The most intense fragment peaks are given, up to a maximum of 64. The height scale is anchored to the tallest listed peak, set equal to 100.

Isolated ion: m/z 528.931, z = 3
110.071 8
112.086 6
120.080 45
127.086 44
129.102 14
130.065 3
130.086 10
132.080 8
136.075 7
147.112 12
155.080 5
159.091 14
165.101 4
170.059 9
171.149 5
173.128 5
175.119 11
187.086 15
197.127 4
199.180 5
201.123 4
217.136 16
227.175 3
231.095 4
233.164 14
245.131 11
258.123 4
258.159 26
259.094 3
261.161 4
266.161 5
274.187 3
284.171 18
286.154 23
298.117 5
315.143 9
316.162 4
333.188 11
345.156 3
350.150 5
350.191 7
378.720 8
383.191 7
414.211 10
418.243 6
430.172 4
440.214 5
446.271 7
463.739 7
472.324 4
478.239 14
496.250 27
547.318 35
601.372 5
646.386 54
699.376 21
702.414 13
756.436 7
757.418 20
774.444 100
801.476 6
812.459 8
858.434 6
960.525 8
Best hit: IFQGGFGPGLDPDHK [90%]
Chemical formula: C73H105N19O21
Calculated monoisotopic mass: 1583.7732 Da
Cleavages seen: 4 of 14
Measured neutral mass: 1583.771 Da
Identified fragments: 147.112 (y1); 284.171 (y2); 496.250 (y4); 261.161 (b2); 129.102 (y1-H2O); 130.086 (y1-NH3); 266.161 (y2-H2O); 478.239 (y4-H2O); 233.164 (a2); 110.071 (imm(H)); 120.080 (imm(F))

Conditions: The enzyme used for digestion was trypsin. Recorded with HCD fragmentation (instrument: Orbitrap Exploris 480).